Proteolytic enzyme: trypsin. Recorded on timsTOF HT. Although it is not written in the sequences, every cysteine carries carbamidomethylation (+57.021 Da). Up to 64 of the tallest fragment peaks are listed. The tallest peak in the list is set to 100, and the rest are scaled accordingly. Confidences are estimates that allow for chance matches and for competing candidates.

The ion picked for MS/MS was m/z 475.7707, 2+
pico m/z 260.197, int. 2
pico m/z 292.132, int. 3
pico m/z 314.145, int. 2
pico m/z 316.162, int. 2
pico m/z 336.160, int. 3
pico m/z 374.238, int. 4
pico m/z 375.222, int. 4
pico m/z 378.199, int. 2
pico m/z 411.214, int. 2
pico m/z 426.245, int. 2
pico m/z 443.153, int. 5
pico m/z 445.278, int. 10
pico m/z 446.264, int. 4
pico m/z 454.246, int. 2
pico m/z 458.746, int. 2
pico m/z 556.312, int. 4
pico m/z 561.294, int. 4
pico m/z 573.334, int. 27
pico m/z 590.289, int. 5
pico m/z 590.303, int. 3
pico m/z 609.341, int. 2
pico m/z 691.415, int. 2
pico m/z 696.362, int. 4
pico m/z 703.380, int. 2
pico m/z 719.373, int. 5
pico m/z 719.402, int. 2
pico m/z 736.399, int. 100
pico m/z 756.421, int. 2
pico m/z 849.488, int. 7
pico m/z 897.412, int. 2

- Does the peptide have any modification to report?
  The answer is no.

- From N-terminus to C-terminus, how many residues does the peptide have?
  Residue count: 8.

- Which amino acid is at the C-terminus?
  K, that is, lysine.

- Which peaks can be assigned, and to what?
  y(2) +LK: 260.197
y(3) +N: 374.238
y(4) +A: 445.278
y(5) +Q: 573.334
y(6) +Y: 736.399
y(7) +L: 849.488
b(3) +TLY: 378.199
y(5)-17: 556.312
y(6)-17: 719.373
internal-YQ: 292.132
internal-QAN: 314.145

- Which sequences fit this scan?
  {"TLYQANLK": "very high, 99%"}

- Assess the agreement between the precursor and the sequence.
  A theoretical m/z of 475.7689 puts the error at +3.7 ppm.

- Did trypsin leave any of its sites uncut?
  Missed sites: 0.